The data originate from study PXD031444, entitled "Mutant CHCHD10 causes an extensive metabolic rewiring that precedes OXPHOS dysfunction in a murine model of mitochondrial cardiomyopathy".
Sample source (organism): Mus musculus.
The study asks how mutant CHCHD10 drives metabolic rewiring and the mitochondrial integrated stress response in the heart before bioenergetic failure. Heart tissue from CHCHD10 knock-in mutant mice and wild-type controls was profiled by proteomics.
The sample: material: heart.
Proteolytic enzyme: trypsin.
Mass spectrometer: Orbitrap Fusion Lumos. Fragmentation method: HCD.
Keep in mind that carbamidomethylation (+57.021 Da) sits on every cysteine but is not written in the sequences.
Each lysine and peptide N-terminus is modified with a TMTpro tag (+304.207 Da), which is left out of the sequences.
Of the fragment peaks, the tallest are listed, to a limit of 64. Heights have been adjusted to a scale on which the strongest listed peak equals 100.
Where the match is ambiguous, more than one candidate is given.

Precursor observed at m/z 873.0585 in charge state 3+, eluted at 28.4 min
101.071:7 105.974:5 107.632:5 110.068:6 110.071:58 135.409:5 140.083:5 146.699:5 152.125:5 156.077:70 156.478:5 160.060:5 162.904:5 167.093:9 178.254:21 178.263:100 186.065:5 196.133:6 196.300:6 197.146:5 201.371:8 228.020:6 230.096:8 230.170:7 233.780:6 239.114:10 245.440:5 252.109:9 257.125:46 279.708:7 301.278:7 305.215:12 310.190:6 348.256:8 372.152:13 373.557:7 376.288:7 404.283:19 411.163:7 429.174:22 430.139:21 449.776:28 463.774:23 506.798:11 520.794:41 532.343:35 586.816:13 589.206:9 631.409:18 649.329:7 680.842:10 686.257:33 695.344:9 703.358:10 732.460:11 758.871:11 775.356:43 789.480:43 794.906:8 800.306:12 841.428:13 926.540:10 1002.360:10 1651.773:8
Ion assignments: 101.07 = imm(Q), 110.07 = imm(H), 156.08 = y1, 239.11 = y2-H2O, 252.11 = HN internal, 257.13 = y2, 305.22 = cleaved tag, 372.15 = y3, 376.29 = a1, 404.28 = b1, 411.16 = y4-H2O, 429.17 = y4, 430.14 = PCGN(+0.98) internal, 463.77 = b6^2, 520.79 = b7^2, 532.34 = b2, 589.21 = y5, 631.41 = b3, 686.26 = y6, 732.46 = b4, 758.87 = b11^2, 789.48 = b5, 800.31 = y7, 926.54 = b6, 1002.36 = y9
Candidate sequences:
1. VQVTGHNMGCQVSDNPCGN(+0.98)TH (prob. 0.99)
Mods: deamidation on N19
Formula: C98[13C]7H166N32[15N]2O38S3
Theoretical neutral mass: 2616.1440 Da
Matched intensity: 56%
Backbone bonds with an ion: 16 of 20
Protein: Beta-sarcoglycan (Sgcb, P82349)
Location: 300-320
Taxon: Mus musculus